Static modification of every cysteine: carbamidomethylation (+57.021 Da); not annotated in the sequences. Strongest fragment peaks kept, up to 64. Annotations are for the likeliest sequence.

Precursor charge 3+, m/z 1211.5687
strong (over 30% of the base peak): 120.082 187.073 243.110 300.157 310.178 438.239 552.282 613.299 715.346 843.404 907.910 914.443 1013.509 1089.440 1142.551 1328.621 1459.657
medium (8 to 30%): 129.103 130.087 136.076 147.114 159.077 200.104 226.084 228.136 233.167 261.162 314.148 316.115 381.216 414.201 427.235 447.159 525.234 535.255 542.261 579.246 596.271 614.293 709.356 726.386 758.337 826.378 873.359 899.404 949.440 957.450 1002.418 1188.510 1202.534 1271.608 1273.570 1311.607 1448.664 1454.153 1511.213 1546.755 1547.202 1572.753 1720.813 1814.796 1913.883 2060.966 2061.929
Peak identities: y1 +K = 147.11; y2 +Y = 310.18; y3 +A = 381.22; y4 +G = 438.24; y5 +N = 552.28; y6 +Y = 715.35; y7 +Q = 843.40; y8 +A = 914.44; y9 +V = 1013.51; y10 +E = 1142.55; y11 +E = 1271.61; y12 +G = 1328.62; y13 +M = 1459.66; y14 +L = 1572.75; y25^2 = 1454.15; b2 +DA = 187.07; b3 +L = 300.16; b4 +N = 414.20; b5 +Q = 542.26; b6 +A = 613.30; b7 +L = 726.39; b16^2 = 907.91; b17 +V = 1913.88; b17^2 = 957.45; b18 +F = 2060.97; y1-18 = 129.10; y1-17 = 130.09; y5-17 = 535.26; y7-17 = 826.38; y12-17 = 1311.61; b5-17 = 525.23; b6-17 = 596.27; b7-17 = 709.36; b16-17^2 = 899.40; a2 = 159.08; internal-QA = 200.10; internal-LN = 228.14; internal-FL-28 = 233.17; internal-NQ = 243.11; internal-FL = 261.16; internal-NQA = 314.15; internal-GEE = 316.12; internal-ALNQ = 427.24; internal-MGEE = 447.16; imm(F) = 120.08; imm(Y) = 136.08
Best candidate: DALNQALSEELDRDEDVFLMGEEVAQYNGAYK
Assignment confidence: firm, 99%
Modified residues: none | Formula: C156H238N40O58S | Calculated monoisotopic mass: 3631.6624 Da | Matched intensity: 82% | Backbone bonds with an ion: 22 of 31 | Protein's organism: Candida albicans | Order not shown by the fragments: D1-A2, S8-D16

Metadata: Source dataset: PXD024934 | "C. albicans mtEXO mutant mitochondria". The sample derives from Candida albicans. Conditions of this sample: material: isolated mitochondria; extract: FASP trypsin digest. enzyme=trypsin. Recorded with HCD fragmentation (instrument: LTQ Orbitrap Elite).